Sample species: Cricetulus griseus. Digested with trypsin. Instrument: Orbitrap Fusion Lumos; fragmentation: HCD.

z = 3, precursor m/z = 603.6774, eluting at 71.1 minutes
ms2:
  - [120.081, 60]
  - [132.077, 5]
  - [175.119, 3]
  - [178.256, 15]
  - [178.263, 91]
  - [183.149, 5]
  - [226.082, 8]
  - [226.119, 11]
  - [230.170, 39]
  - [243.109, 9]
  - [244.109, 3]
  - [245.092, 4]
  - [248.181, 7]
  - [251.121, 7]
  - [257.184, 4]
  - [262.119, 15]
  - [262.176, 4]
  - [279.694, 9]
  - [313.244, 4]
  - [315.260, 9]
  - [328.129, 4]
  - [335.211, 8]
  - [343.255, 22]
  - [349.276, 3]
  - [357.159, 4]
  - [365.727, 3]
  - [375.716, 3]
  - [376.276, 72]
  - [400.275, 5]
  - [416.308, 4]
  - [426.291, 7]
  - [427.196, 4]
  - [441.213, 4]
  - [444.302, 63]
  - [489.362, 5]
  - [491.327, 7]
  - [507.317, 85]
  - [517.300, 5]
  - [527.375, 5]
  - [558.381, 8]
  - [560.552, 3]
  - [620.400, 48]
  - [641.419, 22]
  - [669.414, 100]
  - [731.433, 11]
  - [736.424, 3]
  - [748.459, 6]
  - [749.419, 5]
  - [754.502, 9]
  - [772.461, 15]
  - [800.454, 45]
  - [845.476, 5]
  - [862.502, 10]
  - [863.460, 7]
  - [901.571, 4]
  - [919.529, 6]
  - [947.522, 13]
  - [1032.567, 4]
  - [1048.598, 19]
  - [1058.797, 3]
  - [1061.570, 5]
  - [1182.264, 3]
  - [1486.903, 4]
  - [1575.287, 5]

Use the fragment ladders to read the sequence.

For the precursor at m/z 603.6774 in charge state 3+, the neutral mass is 1808.010 Da.

y series (read from the C-terminus; start 19.018, water plus a proton):
y1 376.276: +357.258 = K(+229.16)
y2 507.317: +131.041 = M
y3 620.400: +113.083 = L/I
y4 748.459: +128.059 = Q
y5 862.502: +114.043 = N
From the last y ion up to MH+: 946.52 = a stretch that the mass alone does not identify

b-ion ladder, read starting at the N-terminus, from a single proton (1.007):
b1 343.255: +342.248 = L/I with the terminal +229.16
b2 444.302: +101.047 = T
b4 669.414: +225.112 = a gap consistent with P + Q
b5 800.454: +131.040 = M
b6 947.522: +147.068 = F
b7 1061.570: +114.048 = N

Reading, N- to C-terminus: (tmt)-LT(225.112 Da)MFNQLMK(tmt) (unresolved stretches are given as masses). L is written for L/I.

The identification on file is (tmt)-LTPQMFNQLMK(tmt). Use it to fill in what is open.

225.112 Da is PQ, whose residues add up to 225.111.
Peptide mass: 1808.009 Da (calculated).

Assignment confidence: very high, 99%
Annotation:
120.081: imm. F
226.119: int PQ
230.170: whole tag
243.109: int NQ
262.119: int FN
315.260: a_1
343.255: b_1
357.159: int PQM
376.276: y_1
416.308: a_2
426.291: b_2-H2O
444.302: b_2
507.317: y_2
620.400: y_3
641.419: a_4
669.414: b_4
731.433: y_4-NH3
748.459: y_4
772.461: a_5
800.454: b_5
845.476: y_5-NH3
862.502: y_5
919.529: a_6
947.522: b_6
1061.570: b_7